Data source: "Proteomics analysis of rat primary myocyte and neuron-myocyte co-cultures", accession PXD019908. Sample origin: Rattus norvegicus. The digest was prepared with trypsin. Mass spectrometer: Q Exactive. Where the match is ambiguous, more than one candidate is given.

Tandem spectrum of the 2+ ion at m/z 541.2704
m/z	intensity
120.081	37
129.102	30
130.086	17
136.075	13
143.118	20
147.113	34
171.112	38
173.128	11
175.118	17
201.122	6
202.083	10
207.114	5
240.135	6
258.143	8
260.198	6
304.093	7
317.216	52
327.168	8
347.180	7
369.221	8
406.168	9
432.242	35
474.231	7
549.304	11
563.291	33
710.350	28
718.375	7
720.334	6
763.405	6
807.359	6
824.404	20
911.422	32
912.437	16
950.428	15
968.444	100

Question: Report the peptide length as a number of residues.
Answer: It contains 10 residues.

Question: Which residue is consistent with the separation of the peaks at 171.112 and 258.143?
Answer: The separation is 87.031, consistent with serine (S) at residue mass 87.032.

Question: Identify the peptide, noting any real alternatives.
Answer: IGSNFMDGLK
Certainty: 99%
Not ruled out: none

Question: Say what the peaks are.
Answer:
- 968.44: y_9
- 317.22: y_3
- 171.11: b_2
- 120.08: F immonium
- 432.24: y_4
- 147.11: y_1
- 911.42: y_8
- 129.10: y_1-H2O
- 710.35: y_6
- 143.12: a_2
- 130.09: y_1-NH3
- 950.43: y_9-H2O
- 202.08: int SN
- 406.17: int GSNF
- 258.14: b_3
- 304.09: int MDG
- 260.20: y_2
- 807.36: y_7-NH3
- 240.14: b_3-H2O